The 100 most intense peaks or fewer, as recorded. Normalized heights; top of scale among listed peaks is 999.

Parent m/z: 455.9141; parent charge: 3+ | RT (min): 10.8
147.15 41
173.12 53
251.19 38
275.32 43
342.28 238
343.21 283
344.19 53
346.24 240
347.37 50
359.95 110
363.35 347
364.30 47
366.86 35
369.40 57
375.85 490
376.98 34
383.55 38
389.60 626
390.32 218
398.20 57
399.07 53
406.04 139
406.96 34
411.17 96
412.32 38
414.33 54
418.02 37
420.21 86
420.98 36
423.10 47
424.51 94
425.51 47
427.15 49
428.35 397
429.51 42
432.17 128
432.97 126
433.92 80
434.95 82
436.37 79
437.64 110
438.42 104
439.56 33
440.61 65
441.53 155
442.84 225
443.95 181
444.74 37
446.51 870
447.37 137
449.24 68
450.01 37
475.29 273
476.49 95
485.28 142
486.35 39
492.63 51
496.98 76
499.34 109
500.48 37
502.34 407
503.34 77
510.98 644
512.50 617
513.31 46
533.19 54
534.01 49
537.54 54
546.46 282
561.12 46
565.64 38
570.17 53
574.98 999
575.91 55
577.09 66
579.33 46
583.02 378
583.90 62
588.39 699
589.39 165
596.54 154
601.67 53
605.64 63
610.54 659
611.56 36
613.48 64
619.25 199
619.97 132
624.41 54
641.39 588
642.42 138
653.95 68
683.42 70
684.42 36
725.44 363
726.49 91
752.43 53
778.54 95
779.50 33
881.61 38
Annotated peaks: 147.15 y_1, 346.24 y_4, 475.29 y_5, 588.39 y_6, 725.44 y_7, 363.35 y_7++, 881.61 y_8, 441.53 y_8++, 512.50 y_10++, 343.21 b_3, 414.33 b_4, 485.28 b_5, 641.39 b_6, 778.54 b_7, 389.60 b_7++, 446.51 b_8++, 510.98 b_9++, 546.46 b_10++, 574.98 b_11++, 610.54 b_12++, 596.54 y_12-H2O++, 486.35 b_5 isotope, 589.39 y_6 isotope, 642.42 b_6 isotope, 726.49 y_7 isotope, 779.50 b_7 isotope
Peptide call: RADAAK(fo)HLEAGAK (fairly high, 90%)
Monoisotopic mass: 1364.7161 Da
Precursor mass error: +3.2 ppm
Observed mass: 1364.720 Da
Residues whose order the peaks leave open: R1-D3

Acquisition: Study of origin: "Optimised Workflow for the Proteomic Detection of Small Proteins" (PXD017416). The sample derives from Bacillus subtilis subsp. subtilis str. 168. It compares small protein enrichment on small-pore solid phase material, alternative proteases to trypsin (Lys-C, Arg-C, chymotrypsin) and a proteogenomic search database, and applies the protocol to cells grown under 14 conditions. Sample conditions: strain: 168 trp+; material: cells (intracellular proteins); extract: Lys-C digest; method: LTQ Orbitrap Elite, CID. Proteins were proteolysed with trypsin. Note that fragmentation was by CID. Fragment m/z values are accurate only to about 0.5.